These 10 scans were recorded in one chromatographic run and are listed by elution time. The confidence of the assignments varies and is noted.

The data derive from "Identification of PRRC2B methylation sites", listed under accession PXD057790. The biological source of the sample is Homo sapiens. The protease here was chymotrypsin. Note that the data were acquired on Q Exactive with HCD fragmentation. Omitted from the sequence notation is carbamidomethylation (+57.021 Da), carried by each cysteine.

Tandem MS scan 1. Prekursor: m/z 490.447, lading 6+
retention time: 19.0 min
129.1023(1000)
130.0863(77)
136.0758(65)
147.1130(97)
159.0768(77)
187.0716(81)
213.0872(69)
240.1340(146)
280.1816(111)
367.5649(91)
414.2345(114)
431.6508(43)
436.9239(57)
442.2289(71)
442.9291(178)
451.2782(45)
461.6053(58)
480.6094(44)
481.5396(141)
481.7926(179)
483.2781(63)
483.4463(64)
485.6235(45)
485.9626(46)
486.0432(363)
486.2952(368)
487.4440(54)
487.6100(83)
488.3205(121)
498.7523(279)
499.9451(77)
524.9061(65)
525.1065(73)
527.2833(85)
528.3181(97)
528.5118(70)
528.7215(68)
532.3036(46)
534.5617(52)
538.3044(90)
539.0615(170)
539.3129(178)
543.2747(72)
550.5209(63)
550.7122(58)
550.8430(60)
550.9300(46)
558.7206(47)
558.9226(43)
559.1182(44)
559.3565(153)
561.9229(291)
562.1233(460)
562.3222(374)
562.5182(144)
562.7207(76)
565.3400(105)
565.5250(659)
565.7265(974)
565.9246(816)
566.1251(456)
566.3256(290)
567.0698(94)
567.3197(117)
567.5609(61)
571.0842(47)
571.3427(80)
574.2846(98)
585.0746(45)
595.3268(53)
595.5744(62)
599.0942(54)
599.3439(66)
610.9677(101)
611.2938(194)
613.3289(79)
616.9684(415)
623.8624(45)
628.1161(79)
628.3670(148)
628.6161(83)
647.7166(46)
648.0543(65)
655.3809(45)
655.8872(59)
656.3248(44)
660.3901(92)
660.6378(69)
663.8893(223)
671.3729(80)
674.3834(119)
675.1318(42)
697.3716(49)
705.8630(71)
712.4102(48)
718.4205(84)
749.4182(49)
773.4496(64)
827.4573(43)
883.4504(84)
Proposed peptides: no confident match

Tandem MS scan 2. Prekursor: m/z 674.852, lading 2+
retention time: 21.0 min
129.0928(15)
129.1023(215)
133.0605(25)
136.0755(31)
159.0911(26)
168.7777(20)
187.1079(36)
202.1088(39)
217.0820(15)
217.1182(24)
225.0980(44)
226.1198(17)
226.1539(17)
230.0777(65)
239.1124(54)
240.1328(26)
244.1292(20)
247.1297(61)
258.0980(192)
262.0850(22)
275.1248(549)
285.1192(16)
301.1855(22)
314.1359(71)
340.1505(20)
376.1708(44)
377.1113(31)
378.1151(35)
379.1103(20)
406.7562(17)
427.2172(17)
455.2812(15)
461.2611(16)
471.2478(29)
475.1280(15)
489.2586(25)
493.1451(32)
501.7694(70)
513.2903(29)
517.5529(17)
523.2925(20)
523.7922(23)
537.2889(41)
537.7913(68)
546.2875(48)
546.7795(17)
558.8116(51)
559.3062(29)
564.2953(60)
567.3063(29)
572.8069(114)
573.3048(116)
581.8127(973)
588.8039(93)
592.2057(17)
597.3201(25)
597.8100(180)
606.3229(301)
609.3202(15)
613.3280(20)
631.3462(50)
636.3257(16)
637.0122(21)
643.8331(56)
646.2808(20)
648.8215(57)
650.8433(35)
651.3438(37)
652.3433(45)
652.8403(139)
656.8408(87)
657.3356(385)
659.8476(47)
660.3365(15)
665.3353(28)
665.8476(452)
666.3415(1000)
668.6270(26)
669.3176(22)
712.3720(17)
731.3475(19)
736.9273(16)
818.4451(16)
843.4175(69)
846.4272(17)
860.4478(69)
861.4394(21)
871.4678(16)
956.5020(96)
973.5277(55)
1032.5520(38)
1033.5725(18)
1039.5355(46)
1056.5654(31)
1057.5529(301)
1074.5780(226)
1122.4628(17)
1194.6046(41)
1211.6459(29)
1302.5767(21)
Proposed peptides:
1) HHTIGGSRRAAW 99%
Share of listed intensity explained: 52%
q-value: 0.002
Protein: Large ribosomal subunit protein eL15 (RPL15, P61313)
Peak annotations: 860.4478 y8; 973.5277 y9; 1074.5780 y10; 537.7913 y10 2+; 1211.6459 y11; 606.3229 y11 2+; 275.1248 b2; 376.1708 b3; 489.2586 b4; 846.4272 b8; 501.7694 b9 2+; 537.2889 b10 2+; 572.8069 b11 2+; 843.4175 y8-NH3; 956.5020 y9-NH3; 1057.5529 y10-NH3; 1194.6046 y11-NH3; 597.3201 y11-H2O 2+; 597.8100 y11-NH3 2+; 471.2478 b4-H2O; 564.2953 b11-NH3 2+; 247.1297 a2; 461.2611 a4; 665.8476 prec-H2O 2+; 666.3415 prec-NH3 2+; 239.1124 int. HT; 455.2812 int. RRAA; 159.0911 immonium W; 573.3048 b11 2+ iso1

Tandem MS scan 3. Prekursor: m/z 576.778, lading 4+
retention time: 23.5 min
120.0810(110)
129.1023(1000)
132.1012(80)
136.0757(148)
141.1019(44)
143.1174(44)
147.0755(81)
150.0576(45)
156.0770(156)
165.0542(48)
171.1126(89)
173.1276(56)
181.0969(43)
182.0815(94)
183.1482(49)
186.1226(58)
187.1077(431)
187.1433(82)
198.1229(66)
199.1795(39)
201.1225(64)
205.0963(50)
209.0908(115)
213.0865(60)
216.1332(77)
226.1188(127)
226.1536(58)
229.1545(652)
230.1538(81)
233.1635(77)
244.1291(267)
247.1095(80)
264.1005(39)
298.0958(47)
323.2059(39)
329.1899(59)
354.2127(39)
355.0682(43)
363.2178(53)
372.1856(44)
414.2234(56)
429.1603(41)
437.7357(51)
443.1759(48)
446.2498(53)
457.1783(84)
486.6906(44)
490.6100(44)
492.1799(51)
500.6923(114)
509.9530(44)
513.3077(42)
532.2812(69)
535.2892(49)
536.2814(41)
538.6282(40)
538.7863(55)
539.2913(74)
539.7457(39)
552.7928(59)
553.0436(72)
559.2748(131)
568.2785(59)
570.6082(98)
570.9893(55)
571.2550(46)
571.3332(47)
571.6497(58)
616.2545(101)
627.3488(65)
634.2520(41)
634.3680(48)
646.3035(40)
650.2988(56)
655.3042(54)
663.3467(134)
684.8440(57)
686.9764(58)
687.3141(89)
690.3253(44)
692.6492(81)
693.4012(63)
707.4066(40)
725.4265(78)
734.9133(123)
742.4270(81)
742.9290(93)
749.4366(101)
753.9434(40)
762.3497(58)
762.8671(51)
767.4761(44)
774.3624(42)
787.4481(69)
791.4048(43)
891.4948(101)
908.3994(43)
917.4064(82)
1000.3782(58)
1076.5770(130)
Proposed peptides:
1) NKEEDCHSPTSKPPKPDQPL 90%
Share of listed intensity explained: 19%
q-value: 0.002
Protein: Eukaryotic translation initiation factor 4B (EIF4B, P23588)
Peak annotations: 132.1012 y1; 229.1545 y2; 891.4948 y8; 446.2498 y8 2+; 372.1856 b3; 616.2545 b5; 457.1783 b7 2+; 1000.3782 b8; 500.6923 b8 2+; 692.6492 b18 3+; 437.7357 y8-NH3 2+; 226.1188 b2-NH3; 492.1799 b8-NH3 2+; 634.2520 b11-H2O 2+

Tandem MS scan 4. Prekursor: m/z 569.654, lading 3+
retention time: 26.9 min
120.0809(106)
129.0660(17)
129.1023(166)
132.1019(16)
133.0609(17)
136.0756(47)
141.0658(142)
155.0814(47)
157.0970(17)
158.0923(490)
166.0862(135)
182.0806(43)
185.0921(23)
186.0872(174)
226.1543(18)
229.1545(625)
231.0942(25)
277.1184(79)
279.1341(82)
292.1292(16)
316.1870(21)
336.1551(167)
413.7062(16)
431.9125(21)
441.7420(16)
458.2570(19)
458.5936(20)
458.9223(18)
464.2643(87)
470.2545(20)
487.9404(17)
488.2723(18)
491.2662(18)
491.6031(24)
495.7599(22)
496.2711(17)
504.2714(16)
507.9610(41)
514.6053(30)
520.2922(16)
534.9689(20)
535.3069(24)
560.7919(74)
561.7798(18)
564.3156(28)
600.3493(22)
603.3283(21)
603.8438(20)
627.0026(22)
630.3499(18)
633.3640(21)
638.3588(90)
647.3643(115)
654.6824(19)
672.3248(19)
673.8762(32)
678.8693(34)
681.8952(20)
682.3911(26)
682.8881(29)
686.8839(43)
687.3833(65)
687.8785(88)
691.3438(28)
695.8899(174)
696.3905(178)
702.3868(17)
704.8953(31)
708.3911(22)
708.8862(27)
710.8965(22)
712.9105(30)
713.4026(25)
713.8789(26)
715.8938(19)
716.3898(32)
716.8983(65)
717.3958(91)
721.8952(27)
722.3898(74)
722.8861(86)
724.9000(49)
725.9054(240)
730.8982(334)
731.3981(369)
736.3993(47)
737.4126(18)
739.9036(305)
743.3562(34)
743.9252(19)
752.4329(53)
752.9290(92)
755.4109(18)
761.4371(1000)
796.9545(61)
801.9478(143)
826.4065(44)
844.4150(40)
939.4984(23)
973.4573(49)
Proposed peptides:
1) NAPSHIRRKIMSSPL 90%
Share of listed intensity explained: 52%
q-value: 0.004
Protein: Large ribosomal subunit protein uL24 (RPL26, P61254)
Peak annotations: 132.1019 y1; 229.1545 y2; 316.1870 y3; 712.9105 y12 2+; 761.4371 y13 2+; 507.9610 y13 3+; 796.9545 y14 2+; 186.0872 b2; 696.3905 b12 2+; 739.9036 b13 2+; 752.4329 y13-H2O 2+; 752.9290 y13-NH3 2+; 687.3833 b12-H2O 2+; 687.8785 b12-NH3 2+; 730.8982 b13-H2O 2+; 158.0923 a2; 157.0970 int. PS-CO; 185.0921 int. PS; 731.3981 b13-H2O 2+ iso1

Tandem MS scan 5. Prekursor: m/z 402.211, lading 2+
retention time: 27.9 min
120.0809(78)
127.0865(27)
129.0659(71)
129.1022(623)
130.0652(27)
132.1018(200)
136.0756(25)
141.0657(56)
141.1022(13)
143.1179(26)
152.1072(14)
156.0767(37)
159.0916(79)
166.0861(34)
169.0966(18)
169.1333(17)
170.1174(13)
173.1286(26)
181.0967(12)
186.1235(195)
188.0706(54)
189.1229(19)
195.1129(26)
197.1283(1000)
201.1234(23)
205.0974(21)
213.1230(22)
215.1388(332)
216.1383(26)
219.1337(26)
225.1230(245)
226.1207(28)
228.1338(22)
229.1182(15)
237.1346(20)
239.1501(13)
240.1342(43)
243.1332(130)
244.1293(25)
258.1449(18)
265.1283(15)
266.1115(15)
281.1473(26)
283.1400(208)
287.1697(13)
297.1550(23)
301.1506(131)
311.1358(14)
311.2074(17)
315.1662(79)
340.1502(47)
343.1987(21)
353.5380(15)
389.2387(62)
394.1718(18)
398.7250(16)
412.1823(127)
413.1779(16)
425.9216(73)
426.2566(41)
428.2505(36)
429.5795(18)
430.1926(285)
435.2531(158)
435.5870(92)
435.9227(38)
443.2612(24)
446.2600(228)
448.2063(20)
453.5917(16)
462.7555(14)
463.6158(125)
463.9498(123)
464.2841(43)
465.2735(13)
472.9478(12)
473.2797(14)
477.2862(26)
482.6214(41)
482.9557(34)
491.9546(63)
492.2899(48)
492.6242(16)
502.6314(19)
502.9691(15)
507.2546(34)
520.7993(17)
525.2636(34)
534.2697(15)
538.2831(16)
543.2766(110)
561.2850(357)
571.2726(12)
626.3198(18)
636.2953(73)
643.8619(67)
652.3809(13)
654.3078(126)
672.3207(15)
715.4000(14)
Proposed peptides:
1) ELDGKEL 90%
Share of listed intensity explained: 35%
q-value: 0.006
Protein: Serine/arginine-rich splicing factor 5 (SRSF5, Q13243)
Peak annotations: 132.1018 y1; 389.2387 y3; 446.2600 y4; 561.2850 y5; 281.1473 y5 2+; 243.1332 b2; 543.2766 b5; 672.3207 b6; 428.2505 y4-H2O; 225.1230 b2-H2O; 340.1502 b3-H2O; 525.2636 b5-H2O; 654.3078 b6-H2O; 215.1388 a2; 297.1550 int. GKE-H2O; 301.1506 int. DGK; 315.1662 int. GKE; 430.1926 int. DGKE

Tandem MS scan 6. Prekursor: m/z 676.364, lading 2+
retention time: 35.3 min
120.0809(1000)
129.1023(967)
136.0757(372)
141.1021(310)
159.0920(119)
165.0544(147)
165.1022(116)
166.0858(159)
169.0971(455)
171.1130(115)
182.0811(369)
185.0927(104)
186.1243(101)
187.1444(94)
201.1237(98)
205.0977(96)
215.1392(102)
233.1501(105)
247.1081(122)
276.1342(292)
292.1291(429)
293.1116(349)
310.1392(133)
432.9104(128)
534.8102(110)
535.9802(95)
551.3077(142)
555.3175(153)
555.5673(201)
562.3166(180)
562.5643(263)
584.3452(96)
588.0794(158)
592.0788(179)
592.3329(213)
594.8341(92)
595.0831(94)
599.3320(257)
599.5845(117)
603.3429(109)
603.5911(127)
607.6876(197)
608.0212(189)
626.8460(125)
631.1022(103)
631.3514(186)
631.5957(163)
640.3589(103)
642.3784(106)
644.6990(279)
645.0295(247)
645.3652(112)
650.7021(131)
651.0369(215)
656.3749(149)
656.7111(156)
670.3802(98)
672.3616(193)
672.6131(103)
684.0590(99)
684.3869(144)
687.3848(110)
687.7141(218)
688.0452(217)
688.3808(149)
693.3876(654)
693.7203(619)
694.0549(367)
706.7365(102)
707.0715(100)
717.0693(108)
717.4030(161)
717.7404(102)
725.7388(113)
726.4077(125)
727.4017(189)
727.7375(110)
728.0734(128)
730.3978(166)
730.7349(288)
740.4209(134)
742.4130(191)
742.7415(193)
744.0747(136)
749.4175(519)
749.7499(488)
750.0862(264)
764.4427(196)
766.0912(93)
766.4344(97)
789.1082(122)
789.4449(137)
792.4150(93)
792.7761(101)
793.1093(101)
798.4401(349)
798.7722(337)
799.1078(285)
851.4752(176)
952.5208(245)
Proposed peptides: unknown

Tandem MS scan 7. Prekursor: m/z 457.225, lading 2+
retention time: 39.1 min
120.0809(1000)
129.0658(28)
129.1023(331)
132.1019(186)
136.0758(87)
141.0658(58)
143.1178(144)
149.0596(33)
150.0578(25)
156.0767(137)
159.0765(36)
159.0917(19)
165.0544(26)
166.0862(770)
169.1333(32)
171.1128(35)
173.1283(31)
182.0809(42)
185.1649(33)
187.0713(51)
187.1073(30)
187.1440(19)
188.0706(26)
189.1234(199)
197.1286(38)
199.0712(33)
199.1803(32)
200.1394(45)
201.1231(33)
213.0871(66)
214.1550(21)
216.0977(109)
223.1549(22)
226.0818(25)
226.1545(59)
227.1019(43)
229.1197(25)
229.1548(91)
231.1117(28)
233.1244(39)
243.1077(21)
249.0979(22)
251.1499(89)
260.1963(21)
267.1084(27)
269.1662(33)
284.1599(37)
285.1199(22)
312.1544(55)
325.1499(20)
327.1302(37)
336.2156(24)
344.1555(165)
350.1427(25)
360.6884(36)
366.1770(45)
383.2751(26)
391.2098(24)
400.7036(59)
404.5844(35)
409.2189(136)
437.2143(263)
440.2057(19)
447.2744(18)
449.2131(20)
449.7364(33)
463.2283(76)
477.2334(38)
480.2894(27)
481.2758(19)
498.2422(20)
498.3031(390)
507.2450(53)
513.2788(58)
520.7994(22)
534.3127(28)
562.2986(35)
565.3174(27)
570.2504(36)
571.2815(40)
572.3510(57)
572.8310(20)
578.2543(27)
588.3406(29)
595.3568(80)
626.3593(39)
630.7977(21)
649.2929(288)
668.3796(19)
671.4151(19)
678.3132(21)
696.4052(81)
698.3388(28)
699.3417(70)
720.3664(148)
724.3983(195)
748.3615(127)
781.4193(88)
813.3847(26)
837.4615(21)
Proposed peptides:
1) ADLHPDVF 30%
Peak annotations: 166.0862 y1; 477.2334 y4; 187.0713 b2; 437.2143 b4; 649.2929 b6; 325.1499 b6 2+; 748.3615 b7; 159.0765 a2; 409.2189 a4; 720.3664 a7; 312.1544 int. PDV; 350.1427 int. HPD; 366.1770 int. DLH; 449.2131 int. HPDV; 463.2283 int. DLHP; 120.0809 immonium F

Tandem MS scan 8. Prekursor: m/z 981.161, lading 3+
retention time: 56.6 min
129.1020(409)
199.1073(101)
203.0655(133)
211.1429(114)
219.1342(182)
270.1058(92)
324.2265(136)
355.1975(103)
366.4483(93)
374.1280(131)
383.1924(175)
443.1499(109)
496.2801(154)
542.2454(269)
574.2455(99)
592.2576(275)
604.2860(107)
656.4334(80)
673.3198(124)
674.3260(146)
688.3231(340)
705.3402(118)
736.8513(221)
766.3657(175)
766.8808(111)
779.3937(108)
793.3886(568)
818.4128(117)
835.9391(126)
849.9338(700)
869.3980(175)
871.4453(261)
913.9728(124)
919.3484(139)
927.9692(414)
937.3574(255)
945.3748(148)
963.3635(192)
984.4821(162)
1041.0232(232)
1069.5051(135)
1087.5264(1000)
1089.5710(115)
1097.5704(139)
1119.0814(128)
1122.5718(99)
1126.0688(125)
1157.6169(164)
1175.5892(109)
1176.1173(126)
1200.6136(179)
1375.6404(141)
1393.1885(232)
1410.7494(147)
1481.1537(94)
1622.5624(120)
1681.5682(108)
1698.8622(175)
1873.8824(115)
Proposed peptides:
1) GVPTVEDPHRMGSPAPLLPGDLLGGGSDSI 90%
Share of listed intensity explained: 45%
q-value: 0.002
Protein: Trinucleotide repeat-containing gene 6B protein (TNRC6B, Q9UPQ9)
Peak annotations: 219.1342 y2; 592.2576 y7; 705.3402 y8; 818.4128 y9; 1087.5264 y12; 1200.6136 y13; 1410.7494 y15; 1122.5718 y23 2+; 1393.1885 y28 2+; 355.1975 b4; 766.3657 b15 2+; 871.4453 b17 2+; 927.9692 b18 2+; 1119.0814 b22 2+; 574.2455 y7-H2O; 1069.5051 y12-H2O; 673.3198 b13-H2O 2+; 129.1020 a2; 270.1058 int. PGD; 324.2265 int. PLL; 383.1924 int. LPGD; 496.2801 int. PGDLL; 542.2454 int. PTVED

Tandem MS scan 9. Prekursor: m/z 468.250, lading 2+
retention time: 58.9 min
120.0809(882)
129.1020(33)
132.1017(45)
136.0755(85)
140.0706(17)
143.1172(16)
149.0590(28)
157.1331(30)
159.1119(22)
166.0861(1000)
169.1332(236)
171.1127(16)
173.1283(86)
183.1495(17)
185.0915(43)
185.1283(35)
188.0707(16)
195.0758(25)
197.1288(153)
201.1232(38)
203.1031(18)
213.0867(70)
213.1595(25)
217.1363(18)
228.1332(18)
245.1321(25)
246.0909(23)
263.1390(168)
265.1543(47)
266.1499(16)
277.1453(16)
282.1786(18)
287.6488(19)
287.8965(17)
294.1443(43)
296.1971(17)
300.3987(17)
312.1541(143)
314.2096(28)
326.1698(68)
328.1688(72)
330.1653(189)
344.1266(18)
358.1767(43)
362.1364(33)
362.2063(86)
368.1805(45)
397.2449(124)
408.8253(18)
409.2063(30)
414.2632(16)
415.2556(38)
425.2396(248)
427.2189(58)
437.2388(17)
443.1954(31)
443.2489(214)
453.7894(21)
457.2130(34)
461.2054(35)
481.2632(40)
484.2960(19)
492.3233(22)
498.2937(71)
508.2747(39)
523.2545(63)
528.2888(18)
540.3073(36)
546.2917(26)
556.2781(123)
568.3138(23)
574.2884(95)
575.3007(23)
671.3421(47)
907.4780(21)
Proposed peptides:
1) ETVIMPVF 90%
Share of listed intensity explained: 69%
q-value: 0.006
Protein: FACT complex subunit SPT16 (SUPT16H, Q9Y5B9)
Peak annotations: 166.0861 y1; 265.1543 y2; 362.2063 y3; 330.1653 b3; 443.2489 b4; 574.2884 b5; 671.3421 b6; 213.0867 b2-H2O; 312.1541 b3-H2O; 425.2396 b4-H2O; 556.2781 b5-H2O; 203.1031 a2; 415.2556 a4; 546.2917 a5; 169.1332 int. PV-CO; 173.1283 int. TV-CO; 197.1288 int. PV; 201.1232 int. TV; 213.1595 int. VI; 217.1363 int. IM-CO; 245.1321 int. IM; 296.1971 int. TVI-H2O; 314.2096 int. TVI; 328.1688 int. MPV; 120.0809 immonium F

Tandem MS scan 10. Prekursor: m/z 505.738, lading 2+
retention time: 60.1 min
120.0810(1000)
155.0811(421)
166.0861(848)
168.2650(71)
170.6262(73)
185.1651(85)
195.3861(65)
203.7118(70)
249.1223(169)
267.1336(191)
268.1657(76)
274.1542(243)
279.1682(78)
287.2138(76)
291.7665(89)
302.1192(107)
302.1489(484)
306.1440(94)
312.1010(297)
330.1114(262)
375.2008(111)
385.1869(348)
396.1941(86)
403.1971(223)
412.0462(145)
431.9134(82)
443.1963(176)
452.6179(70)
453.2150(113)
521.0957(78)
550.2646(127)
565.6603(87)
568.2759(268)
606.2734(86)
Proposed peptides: not identified